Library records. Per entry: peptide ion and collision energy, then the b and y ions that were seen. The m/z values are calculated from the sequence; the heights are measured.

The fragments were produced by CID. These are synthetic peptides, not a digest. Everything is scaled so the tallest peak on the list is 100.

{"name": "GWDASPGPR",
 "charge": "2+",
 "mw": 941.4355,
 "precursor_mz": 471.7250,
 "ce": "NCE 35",
 "mz": [244.108, 272.172, 329.193, 359.135, 426.246, 430.172, 443.214, 513.278, 517.204, 584.315, 614.257, 699.342],
 "y": [52, 1, 4, 30, 79, 25, 2, 45, 46, 40, 2, 100],
 "assignment": ["b_2", "y_2", "y_3", "b_3", "y_4", "b_4", "y_8^2+", "y_5", "b_5", "y_6", "b_6", "y_7"]}

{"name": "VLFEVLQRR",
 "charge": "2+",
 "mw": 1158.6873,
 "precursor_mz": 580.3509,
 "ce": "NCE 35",
 "mz": [175.119, 213.160, 286.685, 331.220, 336.219, 360.228, 400.741, 459.279, 474.275, 489.271, 493.295, 530.817, 572.363, 588.339, 671.431, 701.423, 800.474, 829.482, 947.542, 985.583, 1060.626],
 "y": [35, 31, 13, 10, 94, 16, 24, 16, 93, 47, 9, 35, 71, 15, 25, 16, 15, 7, 22, 100, 1],
 "assignment": ["y_1", "b_2", "y_4^2+", "y_2", "y_5^2+", "b_3", "y_6^2+", "y_3", "y_7^2+", "b_4", "b_8^2+", "y_8^2+", "y_4", "b_5", "y_5", "b_6", "y_6", "b_7", "y_7", "b_8", "y_8"]}

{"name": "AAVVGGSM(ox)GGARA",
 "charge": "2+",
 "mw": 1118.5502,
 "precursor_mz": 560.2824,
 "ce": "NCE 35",
 "mz": [242.150, 246.156, 317.193, 341.218, 374.215, 390.177, 398.240, 431.236, 439.711, 455.261, 489.245, 515.759, 524.764, 542.293, 578.271, 665.304, 689.329, 722.325, 746.350, 779.346, 803.372, 874.409, 878.415, 977.483],
 "y": [25, 5, 2, 18, 3, 1, 12, 15, 48, 5, 26, 67, 6, 22, 8, 9, 7, 31, 3, 100, 6, 8, 28, 2],
 "assignment": ["b_3", "y_2", "y_3", "b_4", "y_4", "y_9^2+", "b_5", "y_5", "y_10^2+", "b_6", "y_11^2+", "b_12^2+", "y_12^2+", "b_7", "y_6", "y_7", "b_8", "y_8", "b_9", "y_9", "b_10", "b_11", "y_10", "y_11"]}

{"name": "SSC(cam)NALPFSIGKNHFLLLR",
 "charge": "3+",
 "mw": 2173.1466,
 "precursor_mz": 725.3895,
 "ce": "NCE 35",
 "mz": [456.774, 514.371, 520.182, 520.822, 549.333, 605.875, 633.266, 649.391, 661.440, 757.364, 771.451, 798.498, 827.993, 863.512, 912.541, 920.533, 1000.525, 1097.658],
 "y": [2, 2, 6, 1, 4, 2, 4, 2, 15, 1, 100, 2, 45, 23, 6, 32, 16, 2],
 "assignment": ["y_7^2+", "y_4", "b_5", "y_8^2+", "y_9^2+", "y_10^2+", "b_6", "y_11^2+", "y_5", "b_14^2+", "y_13^2+", "y_6", "y_14^2+", "y_15^2+", "y_7", "y_16^2+", "b_18^2+", "y_9"]}

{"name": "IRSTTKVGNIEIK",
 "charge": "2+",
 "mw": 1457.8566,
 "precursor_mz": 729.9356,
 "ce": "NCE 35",
 "mz": [260.197, 270.192, 337.198, 344.211, 357.224, 386.732, 389.239, 393.745, 422.256, 458.272, 479.277, 501.303, 502.324, 535.819, 551.827, 559.320, 595.343, 600.341, 616.366, 656.883, 673.388, 687.415, 772.456, 786.483, 843.505, 900.551, 957.548, 1001.599, 1070.632, 1102.647, 1189.679, 1199.674, 1312.758],
 "y": [23, 14, 2, 2, 12, 7, 12, 2, 4, 9, 11, 7, 16, 25, 5, 33, 7, 96, 60, 100, 75, 63, 28, 56, 14, 16, 28, 9, 44, 12, 21, 100, 21],
 "assignment": ["y_2", "b_2", "y_6^2+", "b_6^2+", "b_3", "y_7^2+", "y_3", "b_7^2+", "b_8^2+", "b_4", "b_9^2+", "y_9^2+", "y_4", "b_10^2+", "y_10^2+", "b_5", "y_11^2+", "b_11^2+", "y_5", "b_12^2+", "y_6", "b_6", "y_7", "b_7", "b_8", "y_8", "b_9", "y_9", "b_10", "y_10", "y_11", "b_11", "b_12"]}